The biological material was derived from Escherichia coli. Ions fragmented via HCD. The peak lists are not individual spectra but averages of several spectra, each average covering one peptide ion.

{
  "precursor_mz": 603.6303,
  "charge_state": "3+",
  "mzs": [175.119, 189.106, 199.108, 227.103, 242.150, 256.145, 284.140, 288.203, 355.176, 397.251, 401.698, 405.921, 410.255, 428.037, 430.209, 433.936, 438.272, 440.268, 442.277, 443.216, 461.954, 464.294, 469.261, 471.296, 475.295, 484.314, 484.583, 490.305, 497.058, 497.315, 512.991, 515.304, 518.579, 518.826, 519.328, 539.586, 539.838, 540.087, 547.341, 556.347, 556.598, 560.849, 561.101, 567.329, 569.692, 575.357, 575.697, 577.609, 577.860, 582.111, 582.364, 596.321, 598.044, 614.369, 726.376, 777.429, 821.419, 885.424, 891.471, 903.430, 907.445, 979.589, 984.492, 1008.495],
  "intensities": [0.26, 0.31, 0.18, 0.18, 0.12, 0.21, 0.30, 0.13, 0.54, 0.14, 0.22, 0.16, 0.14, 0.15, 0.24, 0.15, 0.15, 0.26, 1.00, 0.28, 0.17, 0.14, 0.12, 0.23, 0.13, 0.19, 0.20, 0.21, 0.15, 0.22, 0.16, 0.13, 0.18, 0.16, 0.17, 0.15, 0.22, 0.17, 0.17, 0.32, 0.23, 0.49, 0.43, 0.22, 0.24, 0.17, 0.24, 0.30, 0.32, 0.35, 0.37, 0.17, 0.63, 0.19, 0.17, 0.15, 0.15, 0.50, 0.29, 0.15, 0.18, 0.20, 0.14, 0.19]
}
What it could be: {"AGIPWAIVTS(ph)GSM(ox)PVAR": "40%", "AGIPWAIVTSGS(ph)M(ox)PVAR": "30%", "AGIPWAIVT(ph)SGSM(ox)PVAR": "15%"}
Source protein: Hexitol phosphatase A (hxpA, P77625) | Position in protein: 98-114 | Protein's organism: Escherichia coli
Annotated peaks for the leading candidate:
- y4, 442.28
- y1, 175.12
- y8-H3PO4++, 401.70
- b6, 596.32
- y9-H3PO4, 903.43
- b3, 242.15